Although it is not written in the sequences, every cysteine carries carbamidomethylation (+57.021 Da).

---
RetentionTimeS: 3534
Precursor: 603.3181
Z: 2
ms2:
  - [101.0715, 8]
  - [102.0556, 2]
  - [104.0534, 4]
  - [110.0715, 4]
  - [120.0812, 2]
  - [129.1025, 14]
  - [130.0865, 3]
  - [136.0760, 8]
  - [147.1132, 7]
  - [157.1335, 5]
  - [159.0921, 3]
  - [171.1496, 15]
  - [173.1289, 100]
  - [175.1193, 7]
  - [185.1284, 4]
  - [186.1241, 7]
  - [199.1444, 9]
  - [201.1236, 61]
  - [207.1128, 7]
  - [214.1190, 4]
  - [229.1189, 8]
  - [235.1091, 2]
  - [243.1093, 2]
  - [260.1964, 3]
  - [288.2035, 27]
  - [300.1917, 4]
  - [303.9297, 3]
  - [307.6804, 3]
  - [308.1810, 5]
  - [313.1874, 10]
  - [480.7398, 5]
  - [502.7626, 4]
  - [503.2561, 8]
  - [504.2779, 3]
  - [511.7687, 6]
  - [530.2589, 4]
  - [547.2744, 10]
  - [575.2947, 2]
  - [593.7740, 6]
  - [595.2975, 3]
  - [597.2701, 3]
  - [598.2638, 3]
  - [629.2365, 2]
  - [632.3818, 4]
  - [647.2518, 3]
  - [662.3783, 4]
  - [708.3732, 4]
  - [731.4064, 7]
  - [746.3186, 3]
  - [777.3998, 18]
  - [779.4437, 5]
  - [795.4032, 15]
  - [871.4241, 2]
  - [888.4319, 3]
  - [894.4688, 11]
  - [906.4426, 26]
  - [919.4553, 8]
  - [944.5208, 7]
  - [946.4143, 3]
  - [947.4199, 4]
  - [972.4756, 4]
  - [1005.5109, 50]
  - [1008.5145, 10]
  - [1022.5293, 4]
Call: TVVEDDSSLIK
Reliability: near certain, 99%
Mods: none | Formula: C51H88N12O21 | Explained intensity: 57% | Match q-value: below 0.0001 | Precursor neutral mass: 1204.622 Da
Fragment assignments: {"y1": 147.1132, "y2": 260.1964, "y6": 662.3783, "y7": 777.3998, "y8": 906.4426, "y9": 1005.5109, "y9++": 503.2561, "b2": 201.1236, "b3": 300.1917, "b7": 746.3186, "y1-H2O": 129.1025, "y1-NH3": 130.0865, "y8-H2O": 888.4319, "a2": 173.1289, "internal VV-CO": 171.1496, "internal VV": 199.1444, "internal VE": 229.1189, "imm E": 102.0556}

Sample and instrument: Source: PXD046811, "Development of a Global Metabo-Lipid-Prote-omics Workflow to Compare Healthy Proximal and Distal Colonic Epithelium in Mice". The sample originates from Mus musculus. Conditions of this sample: genotype: wild type; health: healthy. Digestion protease: trypsin. Instrument: Q Exactive HF-X, HCD.